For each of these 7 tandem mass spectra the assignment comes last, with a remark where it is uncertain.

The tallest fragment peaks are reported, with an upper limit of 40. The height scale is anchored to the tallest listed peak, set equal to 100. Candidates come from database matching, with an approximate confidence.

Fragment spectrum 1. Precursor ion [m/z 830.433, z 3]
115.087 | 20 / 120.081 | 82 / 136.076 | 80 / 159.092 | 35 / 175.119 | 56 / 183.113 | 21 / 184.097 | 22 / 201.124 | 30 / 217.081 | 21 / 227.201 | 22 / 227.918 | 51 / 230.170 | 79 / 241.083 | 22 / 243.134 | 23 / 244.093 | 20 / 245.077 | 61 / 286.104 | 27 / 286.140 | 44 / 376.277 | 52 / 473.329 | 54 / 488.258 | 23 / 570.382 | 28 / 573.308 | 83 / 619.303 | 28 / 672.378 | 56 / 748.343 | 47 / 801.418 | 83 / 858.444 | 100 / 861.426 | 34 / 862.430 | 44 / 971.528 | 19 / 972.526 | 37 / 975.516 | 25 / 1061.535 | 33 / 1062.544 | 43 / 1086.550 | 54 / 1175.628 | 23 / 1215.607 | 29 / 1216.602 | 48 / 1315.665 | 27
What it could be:
* [+229.1629]-EVDVEGLDEVLSLLEMGNAAR picked at isotope +1 (prob. 99%)
Annotation: 858.444 -> b6; 573.308 -> b3; 801.418 -> b5; 230.170 -> intact tag; 175.119 -> y1; 672.378 -> b4; 1086.550 -> b8; 1216.602 -> b9 13C; 748.343 -> y7; 286.140 -> internal VEG; 862.430 -> y8 13C; 1062.544 -> y10 13C; 972.526 -> b7 13C; 861.426 -> y8; 1061.535 -> y10; 1215.607 -> b9; 619.303 -> y6; 488.258 -> y5; 971.528 -> b7

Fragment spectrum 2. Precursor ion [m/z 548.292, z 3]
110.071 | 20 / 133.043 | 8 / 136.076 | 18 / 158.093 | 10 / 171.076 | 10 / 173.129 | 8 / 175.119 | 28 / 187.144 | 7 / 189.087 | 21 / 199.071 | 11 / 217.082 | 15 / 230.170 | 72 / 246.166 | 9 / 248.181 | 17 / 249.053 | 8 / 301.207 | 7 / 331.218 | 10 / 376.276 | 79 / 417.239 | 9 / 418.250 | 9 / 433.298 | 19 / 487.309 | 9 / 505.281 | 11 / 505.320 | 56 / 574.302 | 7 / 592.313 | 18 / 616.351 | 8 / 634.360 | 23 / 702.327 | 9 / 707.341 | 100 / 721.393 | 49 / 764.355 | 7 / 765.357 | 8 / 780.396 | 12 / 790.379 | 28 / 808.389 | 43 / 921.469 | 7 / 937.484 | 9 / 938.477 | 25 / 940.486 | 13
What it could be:
* [+229.1629]-TSSSDTLSEEK[+229.1629] picked at isotope +1 (prob. 99%)
Annotation: 707.341 -> b5; 376.276 -> y1; 230.170 -> intact tag; 505.320 -> y2; 721.393 -> y4; 808.389 -> b6; 790.379 -> b6-H2O; 634.360 -> y3; 189.087 -> internal DT-CO; 592.313 -> b4; 217.082 -> internal DT; 780.396 -> a6; 505.281 -> b3; 199.071 -> internal DT-H2O; 331.218 -> b1; 418.250 -> b2; 487.309 -> y2-H2O; 616.351 -> y3-H2O; 574.302 -> b4-H2O; 921.469 -> b7

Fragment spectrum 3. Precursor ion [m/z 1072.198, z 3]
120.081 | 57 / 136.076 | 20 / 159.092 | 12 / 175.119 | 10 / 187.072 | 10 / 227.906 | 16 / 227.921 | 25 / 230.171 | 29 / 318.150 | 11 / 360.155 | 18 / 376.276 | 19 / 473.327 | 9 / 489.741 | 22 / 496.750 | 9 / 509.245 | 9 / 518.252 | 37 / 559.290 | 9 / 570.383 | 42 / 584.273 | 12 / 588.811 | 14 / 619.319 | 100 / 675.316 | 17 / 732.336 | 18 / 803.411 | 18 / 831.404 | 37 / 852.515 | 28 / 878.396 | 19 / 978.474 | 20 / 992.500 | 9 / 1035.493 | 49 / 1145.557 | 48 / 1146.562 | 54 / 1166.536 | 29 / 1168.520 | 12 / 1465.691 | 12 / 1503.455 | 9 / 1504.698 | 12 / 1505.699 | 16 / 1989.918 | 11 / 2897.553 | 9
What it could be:
* [+229.1629]-DQSDGVFGMLGEILP[+15.9949]FDPAVGSDPEFAR picked at isotope +3 (prob. 55%)
* [+229.1629]-DQSDGVFGM[+15.9949]LGEILPFDPAVGSDPEFAR picked at isotope +3 (prob. 35%)
The site of the modification is ambiguous.
Annotation, taking the likeliest candidate: 619.319 -> y5; 120.081 -> imm F; 1146.562 -> y11 13C; 1035.493 -> b8; 1145.557 -> y11; 831.404 -> b6; 1166.536 -> b9; 230.171 -> intact tag; 978.474 -> b7; 878.396 -> y8; 360.155 -> internal FDP; 803.411 -> a6; 732.336 -> b5; 675.316 -> b4; 1465.691 -> b12; 187.072 -> internal GE; 175.119 -> y1

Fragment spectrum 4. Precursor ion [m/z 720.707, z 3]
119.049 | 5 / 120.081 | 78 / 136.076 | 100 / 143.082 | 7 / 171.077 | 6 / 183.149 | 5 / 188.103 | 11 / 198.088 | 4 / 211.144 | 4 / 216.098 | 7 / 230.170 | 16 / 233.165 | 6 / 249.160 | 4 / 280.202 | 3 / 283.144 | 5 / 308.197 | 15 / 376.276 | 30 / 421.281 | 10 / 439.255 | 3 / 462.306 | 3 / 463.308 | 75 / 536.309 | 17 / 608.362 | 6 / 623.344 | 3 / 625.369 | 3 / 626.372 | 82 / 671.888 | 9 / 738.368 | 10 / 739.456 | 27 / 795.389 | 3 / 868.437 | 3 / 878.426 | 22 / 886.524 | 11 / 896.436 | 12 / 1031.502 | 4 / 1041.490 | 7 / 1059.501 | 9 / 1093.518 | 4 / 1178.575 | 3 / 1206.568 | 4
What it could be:
* NTPPILDSDGTYFLYSK[+229.1629] (prob. 90%)
Annotation: 136.076 -> imm Y; 626.372 -> y3; 120.081 -> imm F; 463.308 -> y2; 376.276 -> y1; 739.456 -> y4; 536.309 -> internal PPILD; 230.170 -> intact tag; 308.197 -> internal PPI; 188.103 -> a2; 886.524 -> y5; 421.281 -> internal PPIL; 216.098 -> b2; 608.362 -> y3-H2O; 183.149 -> internal PI-CO; 1093.518 -> b11-H2O; 198.088 -> b2-H2O; 211.144 -> internal PI; 439.255 -> internal PILD; 623.344 -> internal PPILDS

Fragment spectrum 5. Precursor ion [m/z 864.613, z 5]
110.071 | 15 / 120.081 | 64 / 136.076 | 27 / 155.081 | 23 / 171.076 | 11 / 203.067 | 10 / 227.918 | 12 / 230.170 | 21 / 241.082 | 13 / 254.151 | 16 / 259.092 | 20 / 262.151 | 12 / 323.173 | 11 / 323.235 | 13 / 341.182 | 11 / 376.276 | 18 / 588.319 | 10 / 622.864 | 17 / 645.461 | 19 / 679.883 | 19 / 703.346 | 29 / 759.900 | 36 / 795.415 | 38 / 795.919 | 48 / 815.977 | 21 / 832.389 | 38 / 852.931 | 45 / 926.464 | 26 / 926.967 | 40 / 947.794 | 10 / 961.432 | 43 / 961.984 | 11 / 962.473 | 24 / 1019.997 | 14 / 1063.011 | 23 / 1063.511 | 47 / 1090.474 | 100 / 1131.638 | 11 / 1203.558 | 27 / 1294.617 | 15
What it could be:
* [+229.1629]-TQEDEEEISTSPGVSEFVSDAFDAC[+57.0215]NLNQEDLRK[+229.1629] picked at isotope +1 (prob. 99%)
Annotation: 1090.474 -> b7; 120.081 -> imm F; 795.919 -> y11^2 13C; 1063.511 -> y16^2 13C; 852.931 -> y12^2; 961.432 -> b6; 926.967 -> y13^2 13C; 832.389 -> b5; 795.415 -> y11^2; 759.900 -> y10^2; 703.346 -> b4; 1203.558 -> b8; 926.464 -> y13^2; 155.081 -> internal PG; 1063.011 -> y16^2; 230.170 -> intact tag; 259.092 -> internal EE; 645.461 -> y3; 679.883 -> y9^2; 376.276 -> y1; 622.864 -> y8^2; 254.151 -> internal PGV; 323.235 -> y3^2; 241.082 -> internal EE-H2O; 341.182 -> internal SPGV; 1131.638 -> y7; 961.984 -> y14^2; 203.067 -> internal SD; 588.319 -> b3

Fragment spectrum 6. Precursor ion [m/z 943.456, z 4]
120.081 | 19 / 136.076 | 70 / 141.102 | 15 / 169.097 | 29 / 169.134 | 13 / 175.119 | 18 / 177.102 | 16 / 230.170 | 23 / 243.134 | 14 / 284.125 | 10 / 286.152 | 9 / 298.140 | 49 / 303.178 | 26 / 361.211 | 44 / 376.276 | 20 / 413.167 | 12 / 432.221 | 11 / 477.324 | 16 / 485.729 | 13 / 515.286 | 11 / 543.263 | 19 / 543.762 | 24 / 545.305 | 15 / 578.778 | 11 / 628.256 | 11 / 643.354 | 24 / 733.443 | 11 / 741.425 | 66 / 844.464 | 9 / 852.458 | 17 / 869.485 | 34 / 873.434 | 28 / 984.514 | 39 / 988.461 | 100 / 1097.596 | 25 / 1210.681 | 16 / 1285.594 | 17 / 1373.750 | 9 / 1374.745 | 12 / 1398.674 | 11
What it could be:
* [+229.1629]-MPGQTEDPAELMLENYDTMYLLDQPVLEQR picked at isotope +2 (prob. 95%)
Annotation: 988.461 -> b7; 136.076 -> imm Y; 741.425 -> y6; 298.140 -> internal PAE; 361.211 -> b1; 984.514 -> y8; 869.485 -> y7; 169.097 -> internal PA; 873.434 -> b6; 303.178 -> y2; 1097.596 -> y9; 230.170 -> intact tag; 175.119 -> y1; 852.458 -> y7-NH3; 1285.594 -> b10; 1210.681 -> y10; 141.102 -> internal PA-CO; 545.305 -> y4; 243.134 -> internal EL; 413.167 -> internal EDPA; 1374.745 -> y11 13C; 432.221 -> y3; 515.286 -> b3; 628.256 -> internal PGQTED; 1398.674 -> b11; 284.125 -> internal DPA; 286.152 -> y2-NH3; 1373.750 -> y11

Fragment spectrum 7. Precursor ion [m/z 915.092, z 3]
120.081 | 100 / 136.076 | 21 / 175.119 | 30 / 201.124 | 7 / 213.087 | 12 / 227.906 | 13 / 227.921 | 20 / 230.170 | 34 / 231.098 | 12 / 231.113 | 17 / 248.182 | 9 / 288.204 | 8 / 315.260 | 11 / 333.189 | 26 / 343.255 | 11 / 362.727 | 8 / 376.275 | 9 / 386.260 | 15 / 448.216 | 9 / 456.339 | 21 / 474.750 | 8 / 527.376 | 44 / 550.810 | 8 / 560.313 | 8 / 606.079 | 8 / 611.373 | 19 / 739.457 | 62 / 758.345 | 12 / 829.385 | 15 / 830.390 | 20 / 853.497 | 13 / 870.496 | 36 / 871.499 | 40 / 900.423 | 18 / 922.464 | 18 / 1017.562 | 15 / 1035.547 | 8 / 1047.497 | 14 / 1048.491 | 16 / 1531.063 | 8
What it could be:
* [+229.1629]-LLAPDMFTESDDMFAAYFDSAR picked at isotope +1 (prob. 99%)
Annotation: 120.081 -> imm F; 739.457 -> b5; 527.376 -> b3; 871.499 -> b6 13C; 870.496 -> b6; 230.170 -> intact tag; 175.119 -> y1; 333.189 -> y3; 136.076 -> imm Y; 456.339 -> b2; 830.390 -> y7 13C; 900.423 -> y8; 1048.491 -> y9 13C; 1017.562 -> b7; 829.385 -> y7; 1047.497 -> y9; 758.345 -> y6; 213.087 -> internal PD; 231.098 -> internal TE; 343.255 -> b1; 315.260 -> a1; 448.216 -> y4

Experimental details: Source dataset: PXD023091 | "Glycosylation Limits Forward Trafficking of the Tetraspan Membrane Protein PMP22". The sample material stems from Homo sapiens. Recorded for this sample: strain: HEK293; material: cell lysate; treatment: anti-myc co-immunoprecipitation (PMP22 bait); extract: anti-myc immunoprecipitate; method: TMT 6-plex, MudPIT LC-MS/MS. Enzymatic digestion was performed using trypsin. Precursor fragmentation: HCD.